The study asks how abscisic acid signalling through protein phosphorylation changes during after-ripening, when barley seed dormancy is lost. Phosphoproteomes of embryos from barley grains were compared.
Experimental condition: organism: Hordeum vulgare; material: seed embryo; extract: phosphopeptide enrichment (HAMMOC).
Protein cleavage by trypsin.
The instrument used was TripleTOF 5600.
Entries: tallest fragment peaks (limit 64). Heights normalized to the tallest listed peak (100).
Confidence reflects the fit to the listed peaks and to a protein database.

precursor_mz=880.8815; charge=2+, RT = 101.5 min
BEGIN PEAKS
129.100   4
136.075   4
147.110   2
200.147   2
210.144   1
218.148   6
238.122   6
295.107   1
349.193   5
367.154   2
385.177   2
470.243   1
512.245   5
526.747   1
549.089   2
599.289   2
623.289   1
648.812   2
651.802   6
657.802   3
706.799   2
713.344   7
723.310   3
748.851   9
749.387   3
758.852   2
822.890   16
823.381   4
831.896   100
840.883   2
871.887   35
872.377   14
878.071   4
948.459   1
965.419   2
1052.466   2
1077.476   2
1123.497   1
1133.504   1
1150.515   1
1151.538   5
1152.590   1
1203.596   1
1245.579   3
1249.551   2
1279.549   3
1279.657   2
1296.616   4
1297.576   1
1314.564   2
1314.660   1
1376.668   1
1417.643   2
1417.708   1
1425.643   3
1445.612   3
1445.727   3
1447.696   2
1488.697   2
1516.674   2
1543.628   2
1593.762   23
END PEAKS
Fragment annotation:
- y1-H2O, 129.100
- Imm-Y, 136.075
- y1, 147.110
- y2, 218.148
- b3-H3PO4, 238.122
- YM internal, 295.107
- y3, 349.193
- b4-H3PO4, 367.154
- y4, 512.245
- y11^2, 648.812
- b12-H3PO4^2, 657.802
- b12^2, 706.799
- y12^2, 713.344
- b13-H3PO4^2, 723.310
- y13^2, 748.851
- b14-H3PO4^2, 758.852
- parent-H3PO4^2, 831.896
- parent-H2O^2, 871.887
- parent-NH3^2, 872.377
- b9-H3PO4, 965.419
- b10-H3PO4, 1052.466
- b11-H3PO4, 1151.538
- y11, 1296.616
- b12-H3PO4, 1314.564
- y12, 1425.643
- b13-H3PO4, 1445.612
- b14-H3PO4, 1516.674
- b13, 1543.628
- y14, 1593.762
Assignment: S(ph)PAEPTRDESVYMAK
Probability correct: 0.99
Modified residues: phosphorylation on S1
Chemical formula: C71H114N19O29PS
Intensity explained: 76%
Cleavages seen: 8 of 14
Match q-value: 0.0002
Measured neutral mass: 1759.748 Da
Residues the ladder does not order: P5-V11